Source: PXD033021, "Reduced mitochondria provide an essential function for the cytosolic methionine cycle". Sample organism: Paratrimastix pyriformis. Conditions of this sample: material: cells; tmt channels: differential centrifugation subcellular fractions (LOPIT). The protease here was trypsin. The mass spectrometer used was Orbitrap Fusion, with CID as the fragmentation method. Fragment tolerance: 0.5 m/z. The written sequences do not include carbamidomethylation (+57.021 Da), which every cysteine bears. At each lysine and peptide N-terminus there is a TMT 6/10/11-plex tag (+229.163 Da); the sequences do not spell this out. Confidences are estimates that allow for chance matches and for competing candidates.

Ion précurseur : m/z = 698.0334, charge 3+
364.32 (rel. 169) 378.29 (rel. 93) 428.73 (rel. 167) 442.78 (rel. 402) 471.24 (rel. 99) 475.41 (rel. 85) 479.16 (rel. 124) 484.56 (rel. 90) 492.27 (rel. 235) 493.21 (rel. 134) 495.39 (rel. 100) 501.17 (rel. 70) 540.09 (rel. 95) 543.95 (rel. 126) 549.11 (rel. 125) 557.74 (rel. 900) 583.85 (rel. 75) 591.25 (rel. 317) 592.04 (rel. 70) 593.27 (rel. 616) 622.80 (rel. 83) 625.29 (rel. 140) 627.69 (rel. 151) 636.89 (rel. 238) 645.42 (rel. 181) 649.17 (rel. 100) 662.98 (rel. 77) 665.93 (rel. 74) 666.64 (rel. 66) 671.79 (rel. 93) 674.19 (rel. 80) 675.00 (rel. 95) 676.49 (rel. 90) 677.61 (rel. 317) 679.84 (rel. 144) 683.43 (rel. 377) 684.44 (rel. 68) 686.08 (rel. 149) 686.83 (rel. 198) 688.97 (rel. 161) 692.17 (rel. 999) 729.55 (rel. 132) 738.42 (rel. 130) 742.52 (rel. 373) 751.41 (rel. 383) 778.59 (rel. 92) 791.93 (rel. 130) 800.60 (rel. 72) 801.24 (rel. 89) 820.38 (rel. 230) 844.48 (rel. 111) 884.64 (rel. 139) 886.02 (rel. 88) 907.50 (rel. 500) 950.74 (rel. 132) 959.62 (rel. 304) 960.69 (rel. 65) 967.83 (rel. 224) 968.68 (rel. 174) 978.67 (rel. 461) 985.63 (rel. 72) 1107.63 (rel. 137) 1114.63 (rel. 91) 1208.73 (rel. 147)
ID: RQQLETEASQTVSTER (confidence 99%)
PTMs: only the fixed ones; Chemical formula: C82[13C]4H147N26[15N]O33; Monoisotopic mass: 2091.0759 Da; Error: +1.2 ppm; Taxon: Paratrimastix pyriformis; Precursor neutral mass: 2091.078 Da
Peak labels:
492.27: y4
591.25: y5
820.38: y7
907.50: y8
978.67: y9
1107.63: y10
1208.73: y11
378.29: b4++
884.64: b5
442.78: b5++
985.63: b6
1114.63: b7
557.74: b7++
593.27: b8++
636.89: b9++
751.41: b11++
801.24: b12++
844.48: b13++
959.62: b15++
625.29: b3-NH3
738.42: b4-NH3
742.52: b11-H2O++
886.02: b14-H2O++
950.74: b15-H2O++